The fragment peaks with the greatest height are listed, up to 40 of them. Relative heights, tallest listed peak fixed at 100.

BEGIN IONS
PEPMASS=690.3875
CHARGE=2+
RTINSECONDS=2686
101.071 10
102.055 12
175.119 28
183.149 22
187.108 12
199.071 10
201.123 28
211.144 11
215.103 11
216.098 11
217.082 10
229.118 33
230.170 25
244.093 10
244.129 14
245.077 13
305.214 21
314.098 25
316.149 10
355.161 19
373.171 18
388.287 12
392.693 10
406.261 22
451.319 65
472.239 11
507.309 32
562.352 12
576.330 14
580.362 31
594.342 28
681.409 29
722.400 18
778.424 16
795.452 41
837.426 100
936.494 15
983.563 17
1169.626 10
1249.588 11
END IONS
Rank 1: IDISGVNTEK(tmtpro)
Chance of being right: 0.99
Lower-ranked matches: -
Explained intensity: 41%
Bonds covered: 5 of 9
Protein: Large ribosomal subunit protein eL6z (RPL6A, Q9FZ76)
Organism: Arabidopsis thaliana
Fragment matches: 102.06 immonium E, 201.12 a2, 229.12 b2, 244.13 SGV internal, 305.21 tag ion, 316.15 DIS internal, 373.17 DISG internal, 451.32 y1, 562.35 y2-H2O, 576.33 y8++, 580.36 y2, 681.41 y3, 778.42 y4-NH3, 795.45 y4

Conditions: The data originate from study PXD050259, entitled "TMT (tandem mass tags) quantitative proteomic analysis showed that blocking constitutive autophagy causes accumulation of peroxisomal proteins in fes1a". The biological source of the sample is Arabidopsis thaliana. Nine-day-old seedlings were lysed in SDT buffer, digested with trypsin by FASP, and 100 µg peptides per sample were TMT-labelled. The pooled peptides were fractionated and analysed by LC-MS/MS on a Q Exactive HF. Experimental condition: material: seedlings; medium: MS solid medium. The digesting enzyme was trypsin. MS2 spectra: HCD, acquired on Q Exactive HF.